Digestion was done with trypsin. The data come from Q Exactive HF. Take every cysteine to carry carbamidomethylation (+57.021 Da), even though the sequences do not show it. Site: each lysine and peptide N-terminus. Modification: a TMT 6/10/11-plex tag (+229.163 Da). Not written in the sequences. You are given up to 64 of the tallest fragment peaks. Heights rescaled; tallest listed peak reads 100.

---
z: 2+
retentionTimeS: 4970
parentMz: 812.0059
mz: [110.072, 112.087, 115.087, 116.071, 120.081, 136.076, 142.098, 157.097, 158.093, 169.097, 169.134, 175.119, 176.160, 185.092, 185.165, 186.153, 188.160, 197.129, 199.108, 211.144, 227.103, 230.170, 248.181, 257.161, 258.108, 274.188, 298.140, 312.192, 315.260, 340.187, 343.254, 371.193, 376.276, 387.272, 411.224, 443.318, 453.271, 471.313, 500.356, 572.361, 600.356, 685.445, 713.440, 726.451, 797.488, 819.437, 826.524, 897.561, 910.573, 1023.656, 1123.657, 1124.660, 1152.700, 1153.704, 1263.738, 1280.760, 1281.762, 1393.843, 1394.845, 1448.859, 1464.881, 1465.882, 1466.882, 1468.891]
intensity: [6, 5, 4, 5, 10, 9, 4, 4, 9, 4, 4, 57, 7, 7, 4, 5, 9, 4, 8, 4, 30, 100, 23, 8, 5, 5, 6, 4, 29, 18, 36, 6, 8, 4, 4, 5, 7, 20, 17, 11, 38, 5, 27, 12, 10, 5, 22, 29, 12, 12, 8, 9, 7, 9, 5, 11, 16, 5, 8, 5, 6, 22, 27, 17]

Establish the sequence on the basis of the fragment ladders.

The precursor ion at m/z 812.0059 carries charge 2+, so its neutral mass is 1621.997 Da.

y ladder from the C-terminus, baseline water + proton = 19.018:
y1 175.119: +156.101 = R
y2 274.188: +99.069 = V
y3 387.272: +113.084 = L/I
y4 500.356: +113.084 = L/I
y6 726.451: +226.095 = a gap that could be E + P
y7 797.488: +71.037 = A
y8 910.573: +113.085 = L/I
y9 1023.656: +113.083 = L/I
y10 1152.700: +129.044 = E
y11 1280.760: +128.060 = Q
Taking the last y ion from MH+ leaves 342.24 = L/I with the terminal +229.16

b-ion ladder, read starting at the N-terminus, from a single proton (1.007):
b1 343.254: +342.247 = L/I with the terminal +229.16
b2 471.313: +128.059 = Q
b3 600.356: +129.043 = E
b4 713.440: +113.084 = L/I
b5 826.524: +113.084 = L/I
b6 897.561: +71.037 = A
b8 1123.657: +226.096 = a gap that could be E + P

These steps get as far as LQELLA(226.096 Da)LLVR, leaving the gaps open. Each L may be isoleucine.

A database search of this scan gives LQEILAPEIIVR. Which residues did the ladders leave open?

- PE: calculated 226.095, observed 226.096
Peptide mass: 1621.997 Da (calculated).

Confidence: 0.99
Peak identities:
mz,ion
112.087,imm R-NH3
158.093,y1-NH3
169.097,internal AP
175.119,y1
199.108,internal PE-CO
227.103,internal PE
230.170,whole tag
257.161,y2-NH3
258.108,internal QE
274.188,y2
298.140,internal APE
315.260,a1
340.187,internal PEI
343.254,b1
371.193,internal QEI
387.272,y3
411.224,internal LAPE
443.318,a2
453.271,internal PEII
471.313,b2
500.356,y4
572.361,a3
600.356,b3
685.445,a4
713.440,b4
726.451,y6
797.488,y7
826.524,b5
897.561,b6
910.573,y8
1023.656,y9
1123.657,b8
1124.660,b8 isotope
1152.700,y10
1153.704,y10 isotope
1263.738,y11-NH3
1280.760,y11
1281.762,y11 isotope